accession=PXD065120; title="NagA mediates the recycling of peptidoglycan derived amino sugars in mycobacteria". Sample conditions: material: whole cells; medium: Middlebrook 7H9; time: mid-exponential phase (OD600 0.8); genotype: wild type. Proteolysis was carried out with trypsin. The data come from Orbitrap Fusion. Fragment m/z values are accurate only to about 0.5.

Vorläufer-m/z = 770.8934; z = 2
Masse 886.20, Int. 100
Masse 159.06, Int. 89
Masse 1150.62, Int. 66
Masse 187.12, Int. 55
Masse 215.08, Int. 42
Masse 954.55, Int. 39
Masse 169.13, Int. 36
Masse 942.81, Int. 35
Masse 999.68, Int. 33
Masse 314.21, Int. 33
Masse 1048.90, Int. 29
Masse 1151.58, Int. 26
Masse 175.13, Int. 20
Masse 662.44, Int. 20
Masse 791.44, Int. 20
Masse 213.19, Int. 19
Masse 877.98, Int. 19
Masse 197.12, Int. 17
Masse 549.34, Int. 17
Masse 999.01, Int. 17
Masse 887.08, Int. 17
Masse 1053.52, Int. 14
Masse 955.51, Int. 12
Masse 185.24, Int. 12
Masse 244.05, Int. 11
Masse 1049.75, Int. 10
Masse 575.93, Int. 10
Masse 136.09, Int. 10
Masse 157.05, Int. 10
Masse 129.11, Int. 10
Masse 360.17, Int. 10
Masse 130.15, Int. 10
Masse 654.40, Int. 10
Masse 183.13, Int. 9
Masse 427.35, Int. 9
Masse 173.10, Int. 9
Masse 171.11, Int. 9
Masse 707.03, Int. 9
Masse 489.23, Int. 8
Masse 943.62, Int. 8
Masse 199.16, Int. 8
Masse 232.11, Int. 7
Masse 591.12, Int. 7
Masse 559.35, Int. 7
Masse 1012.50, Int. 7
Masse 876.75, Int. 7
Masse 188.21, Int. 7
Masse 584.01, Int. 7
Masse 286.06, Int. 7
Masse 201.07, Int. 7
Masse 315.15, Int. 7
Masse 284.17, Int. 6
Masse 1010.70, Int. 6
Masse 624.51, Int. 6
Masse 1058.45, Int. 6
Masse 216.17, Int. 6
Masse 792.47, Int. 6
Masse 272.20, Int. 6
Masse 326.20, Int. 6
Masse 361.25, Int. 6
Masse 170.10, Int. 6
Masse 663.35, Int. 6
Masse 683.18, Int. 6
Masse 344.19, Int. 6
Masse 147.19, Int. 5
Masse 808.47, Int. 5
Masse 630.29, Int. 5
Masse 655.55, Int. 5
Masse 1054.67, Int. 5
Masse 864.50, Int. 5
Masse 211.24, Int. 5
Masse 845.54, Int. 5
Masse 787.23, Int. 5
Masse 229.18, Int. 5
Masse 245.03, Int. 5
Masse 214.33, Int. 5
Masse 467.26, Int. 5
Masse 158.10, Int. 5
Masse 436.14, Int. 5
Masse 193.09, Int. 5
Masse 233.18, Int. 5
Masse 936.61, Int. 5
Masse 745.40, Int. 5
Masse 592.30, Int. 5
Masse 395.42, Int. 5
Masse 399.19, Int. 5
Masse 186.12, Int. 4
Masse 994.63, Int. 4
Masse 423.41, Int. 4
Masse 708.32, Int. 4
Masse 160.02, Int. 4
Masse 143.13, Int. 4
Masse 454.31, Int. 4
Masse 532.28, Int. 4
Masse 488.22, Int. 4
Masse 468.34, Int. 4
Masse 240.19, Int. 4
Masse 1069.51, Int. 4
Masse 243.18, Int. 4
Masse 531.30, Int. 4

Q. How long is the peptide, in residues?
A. A total of 13 residues.

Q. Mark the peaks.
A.
136.09: Y immonium
157.05: y1-H2O
159.06: W immonium
175.13: y1
187.12: b2-H2O
244.05: y2-H2O
344.19: y3-NH3
361.25: y3
488.22: b4
531.30: y5-H2O
532.28: y5-NH3
549.34: y5
559.35: a5
575.93: y10 2+
662.44: y6
663.35: y6 isotope
791.44: y7
792.47: y7 isotope
954.55: y8
955.51: y8 isotope
1053.52: y9
1054.67: y9 isotope
1150.62: y10
1151.58: y10 isotope

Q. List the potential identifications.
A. FGWPVYEISTVSR
Match probability: 99%